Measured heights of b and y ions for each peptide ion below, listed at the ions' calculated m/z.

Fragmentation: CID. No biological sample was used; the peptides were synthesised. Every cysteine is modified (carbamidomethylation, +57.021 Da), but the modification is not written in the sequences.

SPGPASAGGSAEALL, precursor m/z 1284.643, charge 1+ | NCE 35
[410.203, 30] b5
[516.303, 10] y5
[568.273, 60] b7
[625.294, 20] b8
[682.315, 50] b9
[717.378, 60] y8
[769.348, 50] b10
[788.415, 20] y9
[840.385, 50] b11
[875.447, 50] y10
[969.427, 480] b12
[1040.464, 350] b13
[1043.537, 180] y12
[1100.558, 999] y13
[1153.548, 859] b14
[1197.611, 120] y14

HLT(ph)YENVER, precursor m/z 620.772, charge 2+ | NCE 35
[175.119, 20] y1
[251.150, 999] b2
[304.162, 60] y2
[403.230, 60] y3
[432.164, 140] b3
[469.194, 20] b7 2+
[517.273, 260] y4
[552.242, 20] y8 2+
[595.228, 20] b4
[646.315, 310] y5
[724.270, 120] b5
[809.379, 899] y6
[838.313, 30] b6
[937.382, 50] b7
[990.393, 260] y7
[1066.424, 80] b8
[1103.477, 70] y8

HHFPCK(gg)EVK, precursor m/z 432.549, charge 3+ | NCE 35
[147.113, 150] y1
[211.600, 40] b3 2+
[246.181, 360] y2
[260.127, 30] b4 2+
[275.125, 340] b2
[309.184, 30] y4 2+
[340.142, 100] b5 2+
[375.224, 100] y3
[389.200, 150] y5 2+
[422.194, 519] b3
[437.726, 20] y6 2+
[461.211, 160] b6 2+
[511.260, 639] y7 2+
[519.246, 140] b4
[525.732, 999] b7 2+
[575.267, 450] b8 2+
[579.790, 170] y8 2+
[617.362, 340] y4
[679.277, 80] b5
[777.392, 110] y5
[874.445, 40] y6